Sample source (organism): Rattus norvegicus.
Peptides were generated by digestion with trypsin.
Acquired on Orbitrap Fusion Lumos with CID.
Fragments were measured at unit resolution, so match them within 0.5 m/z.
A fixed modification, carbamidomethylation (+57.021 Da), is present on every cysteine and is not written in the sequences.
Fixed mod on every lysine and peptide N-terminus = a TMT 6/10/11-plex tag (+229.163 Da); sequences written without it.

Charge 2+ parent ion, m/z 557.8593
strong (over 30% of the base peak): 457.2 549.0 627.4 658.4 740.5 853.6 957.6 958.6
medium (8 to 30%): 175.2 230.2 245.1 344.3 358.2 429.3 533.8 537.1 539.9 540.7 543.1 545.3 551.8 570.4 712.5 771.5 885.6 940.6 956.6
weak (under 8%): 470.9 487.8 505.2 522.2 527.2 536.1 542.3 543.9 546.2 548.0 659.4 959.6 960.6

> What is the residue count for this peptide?
It has 8 residues.

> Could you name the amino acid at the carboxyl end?
R, that is, arginine.

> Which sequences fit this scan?
NILGILSR, probability 0.99

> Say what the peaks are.
549.0 precursor-18^2+, 740.5 b5, 853.6 b6, 658.4 y6, 457.2 b2, 627.4 b4, 545.3 y5, 940.6 b7, 771.5 y7, 344.3 b1, 570.4 b3, 429.3 a2, 245.1 y2-17, 358.2 y3-17, 712.5 a5, 175.2 y1, 546.2 y5 M+1, 527.2 y5-18, 542.3 a3, 659.4 y6 M+1